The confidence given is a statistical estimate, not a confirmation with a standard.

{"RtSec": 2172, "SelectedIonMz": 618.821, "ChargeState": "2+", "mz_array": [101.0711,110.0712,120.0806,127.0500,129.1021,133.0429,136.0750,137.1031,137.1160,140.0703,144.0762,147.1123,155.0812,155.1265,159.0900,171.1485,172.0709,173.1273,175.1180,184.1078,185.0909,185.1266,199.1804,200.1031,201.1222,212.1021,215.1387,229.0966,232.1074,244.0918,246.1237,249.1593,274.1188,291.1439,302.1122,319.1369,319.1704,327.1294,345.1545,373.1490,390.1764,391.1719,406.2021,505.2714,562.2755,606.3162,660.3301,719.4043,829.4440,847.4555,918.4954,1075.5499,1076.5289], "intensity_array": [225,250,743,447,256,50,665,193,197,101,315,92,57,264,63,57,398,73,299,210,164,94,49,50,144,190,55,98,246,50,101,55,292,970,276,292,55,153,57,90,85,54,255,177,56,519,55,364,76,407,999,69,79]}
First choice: (cam)-NFAQLTVSGSR
ID confidence: leaning
Assignments: 175.1180 y1+; 319.1704 y3+; 406.2021 y4+; 505.2714 y5+; 606.3162 y6+; 719.4043 y7+; 847.4555 y8+; 918.4954 y9+; 172.0709 b1+; 319.1369 b2+; 390.1764 b3+; 829.4440 y8-H2O+; 302.1122 b2-NH3+; 373.1490 b3-NH3+; 144.0762 a1+; 291.1439 a2+; 173.1273 int. TV-CO; 200.1031 int. AQ; 201.1222 int. TV; 215.1387 int. LT; 101.0711 imm Q; 120.0806 imm F

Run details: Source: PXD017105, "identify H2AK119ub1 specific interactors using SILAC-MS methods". Source organism: Homo sapiens. Sample conditions: strain: HEK293T; material: nuclear extract pull-down; extract: mononucleosome pull-down, in-gel digest; bait: H2AK119ub1 mononucleosome and unmodified H2A mononucleosome mixed. Proteolytic enzyme: trypsin. Measured on Q Exactive (HCD).